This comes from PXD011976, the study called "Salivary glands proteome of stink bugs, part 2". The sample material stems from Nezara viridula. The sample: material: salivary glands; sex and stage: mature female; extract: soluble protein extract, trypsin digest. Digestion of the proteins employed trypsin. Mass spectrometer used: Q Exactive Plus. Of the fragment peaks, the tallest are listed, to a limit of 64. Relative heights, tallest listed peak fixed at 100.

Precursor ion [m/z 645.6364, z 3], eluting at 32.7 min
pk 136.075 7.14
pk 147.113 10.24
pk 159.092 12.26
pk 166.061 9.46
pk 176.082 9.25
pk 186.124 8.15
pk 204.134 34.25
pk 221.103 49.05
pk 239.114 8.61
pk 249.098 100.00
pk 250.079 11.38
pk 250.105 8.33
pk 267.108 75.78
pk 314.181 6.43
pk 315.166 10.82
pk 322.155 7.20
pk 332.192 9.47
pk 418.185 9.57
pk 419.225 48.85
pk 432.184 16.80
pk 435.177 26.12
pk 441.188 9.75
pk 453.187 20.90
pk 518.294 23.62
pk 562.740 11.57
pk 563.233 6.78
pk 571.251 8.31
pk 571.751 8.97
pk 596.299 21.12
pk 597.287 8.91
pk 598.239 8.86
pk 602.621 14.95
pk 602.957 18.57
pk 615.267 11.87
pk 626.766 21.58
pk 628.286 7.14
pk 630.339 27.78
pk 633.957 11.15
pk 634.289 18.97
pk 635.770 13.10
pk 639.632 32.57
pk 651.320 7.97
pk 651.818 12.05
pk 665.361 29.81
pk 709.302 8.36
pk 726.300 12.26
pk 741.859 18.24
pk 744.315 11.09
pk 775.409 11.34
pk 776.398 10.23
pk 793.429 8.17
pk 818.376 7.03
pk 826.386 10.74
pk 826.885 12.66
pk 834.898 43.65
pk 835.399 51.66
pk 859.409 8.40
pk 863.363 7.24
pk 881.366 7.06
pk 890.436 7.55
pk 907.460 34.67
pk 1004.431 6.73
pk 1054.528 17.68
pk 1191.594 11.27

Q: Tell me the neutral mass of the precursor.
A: Take the m/z, subtract 1.00728, multiply what remains by 3, and you get 1933.887 Da.

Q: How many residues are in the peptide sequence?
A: Length: 15 residues.

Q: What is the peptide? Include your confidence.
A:
* EHWYQHFNQFVSQGK (high)

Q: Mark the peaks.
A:
136.075 → Y immonium
147.113 → y1
159.092 → W immonium
186.124 → y2-H2O
204.134 → y2
239.114 → a2
249.098 → b2-H2O
267.108 → b2
314.181 → y3-H2O
315.166 → y3-NH3
332.192 → y3
419.225 → y4
432.184 → b6-H2O^2+
435.177 → b3-H2O
441.188 → b6^2+
453.187 → b3
518.294 → y5
562.740 → b8-H2O^2+
563.233 → b8-NH3^2+
596.299 → y10^2+
598.239 → b4-H2O
602.621 → y14^3+
602.957 → y14^3+ isotope
615.267 → internal HWYQ
626.766 → b9-H2O^2+
635.770 → b9^2+
639.632 → precursor-H2O^3+
651.320 → y11-H2O^2+
651.818 → y11-NH3^2+
665.361 → y6
709.302 → b10^2+
726.300 → b5-H2O
741.859 → y12^2+
744.315 → b5
775.409 → y7-H2O
776.398 → y7-NH3
793.429 → y7
826.386 → y13-NH3^2+
826.885 → y13-NH3^2+ isotope
834.898 → y13^2+
835.399 → y13^2+ isotope
863.363 → b6-H2O
881.366 → b6
890.436 → y8-NH3
907.460 → y8
1054.528 → y9
1191.594 → y10